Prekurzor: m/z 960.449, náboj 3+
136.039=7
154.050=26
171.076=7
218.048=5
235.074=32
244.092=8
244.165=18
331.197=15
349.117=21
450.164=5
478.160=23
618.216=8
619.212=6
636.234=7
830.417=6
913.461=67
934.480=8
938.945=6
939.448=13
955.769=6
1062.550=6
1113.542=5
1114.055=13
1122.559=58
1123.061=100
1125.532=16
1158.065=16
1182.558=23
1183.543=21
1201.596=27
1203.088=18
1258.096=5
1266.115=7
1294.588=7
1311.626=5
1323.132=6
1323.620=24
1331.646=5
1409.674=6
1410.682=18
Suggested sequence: SM[Oxidation]NESAPTGITDHIVQGPDPNLEESPK 90%
Share of listed intensity explained: 73%; Cleavages seen: 12 of 26; Organism: Homo sapiens; Stretches of unproven order: S1-M2, P7-D12, H13-I14, V15-Q16, P18-D19, P20-E24, P26-K27
Explained peaks: y2+ at 244.165, y3+ at 331.197, y8+ at 913.461, y10+ at 1125.532, y11+ at 1182.558, y13+ at 1409.674, y15++ at 830.417, y21++ at 1122.559, y22++ at 1158.065, y23++ at 1201.596, y24++ at 1266.115, y25++ at 1323.132, b2+ at 235.074, b3+ at 349.117, b4+ at 478.160, b6+ at 636.234, y21-H2O++ at 1113.542, y21-NH3++ at 1114.055, b2-CH4SO+ at 171.076, b6-H2O+ at 618.216, a4+ at 450.164, int(NE) at 244.092, y21++ iso1 at 1123.061

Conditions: The sample analysed here came from Homo sapiens. Experimental condition: method: Q Exactive, LC-MS/MS. Precursor fragmentation: HCD.